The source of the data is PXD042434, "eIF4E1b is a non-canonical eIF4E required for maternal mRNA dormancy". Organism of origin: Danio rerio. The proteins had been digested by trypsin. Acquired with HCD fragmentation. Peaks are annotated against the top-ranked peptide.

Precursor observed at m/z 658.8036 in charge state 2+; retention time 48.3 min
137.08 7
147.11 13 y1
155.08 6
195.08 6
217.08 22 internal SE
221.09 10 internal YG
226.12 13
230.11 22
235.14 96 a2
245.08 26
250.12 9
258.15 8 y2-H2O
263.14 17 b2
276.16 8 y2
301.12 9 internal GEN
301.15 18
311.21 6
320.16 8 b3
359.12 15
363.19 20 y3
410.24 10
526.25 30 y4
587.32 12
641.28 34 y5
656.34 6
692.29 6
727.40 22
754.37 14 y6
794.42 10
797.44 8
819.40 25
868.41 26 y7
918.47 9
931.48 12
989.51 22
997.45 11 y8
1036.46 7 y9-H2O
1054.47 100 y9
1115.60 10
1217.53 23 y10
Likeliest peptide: VYGENIDYSEK
Match confidence: firm
Chemical formula: C58H85N13O22
Precursor error: -0.4 ppm
Bonds covered: 10 of 10
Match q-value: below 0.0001
Source protein: Sodium/potassium-transporting ATPase subunit beta (atp1b1a, Q6NYH5)
Position in protein: 279-289
Taxon: Danio rerio